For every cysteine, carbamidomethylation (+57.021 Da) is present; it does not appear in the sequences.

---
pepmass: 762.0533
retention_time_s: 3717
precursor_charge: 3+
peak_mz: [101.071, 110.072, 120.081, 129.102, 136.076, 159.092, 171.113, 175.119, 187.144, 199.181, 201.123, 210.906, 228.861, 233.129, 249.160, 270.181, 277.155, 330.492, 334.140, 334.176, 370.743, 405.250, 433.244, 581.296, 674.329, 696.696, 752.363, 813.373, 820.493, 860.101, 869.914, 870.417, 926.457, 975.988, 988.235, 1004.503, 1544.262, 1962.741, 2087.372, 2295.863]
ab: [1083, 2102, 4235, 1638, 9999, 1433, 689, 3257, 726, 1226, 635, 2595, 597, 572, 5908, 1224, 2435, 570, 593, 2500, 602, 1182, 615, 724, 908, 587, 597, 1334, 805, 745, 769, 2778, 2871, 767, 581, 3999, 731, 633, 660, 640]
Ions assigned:
y1 +R: 175.119
y10²⁺: 581.296
y12²⁺ +AD: 674.329
y14²⁺ +YD: 813.373
y15²⁺ +L: 869.914
y16²⁺ +L: 926.457
y17²⁺ +V: 975.988
y18²⁺ +G: 1004.503
b2 +YL: 277.155
b3 +G: 334.176
b4 +V: 433.244
a2: 249.160
a4: 405.250
int. LG: 171.113
int. LGV: 270.181
immonium Y: 136.076
Call: YLGVLLYDADRIEEAASTER [very likely, 90%]
Formula: C100H158N26O35; Calculated mass: 2283.1383 Da; Error: -0.1 ppm; Matched intensity: 59%; Protein match: Respiratory nitrate reductase 2 beta chain (narY, P19318); Species: Escherichia coli

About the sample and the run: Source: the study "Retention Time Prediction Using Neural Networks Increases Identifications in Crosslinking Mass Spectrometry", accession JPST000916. The specimen is from Escherichia coli. The study develops a neural network (xiRT) to predict chromatographic retention times of crosslinked peptides and uses them to rescore crosslink identifications. Data come from a DSS-crosslinked E. coli lysate separated by SEC, SCX, hSAX and reversed-phase chromatography, and from a crosslinked Fanconi anaemia monoubiquitin ligase complex separated by SCX and reversed phase. The proteins were cleaved with trypsin. Mass spectrometer: Q Exactive.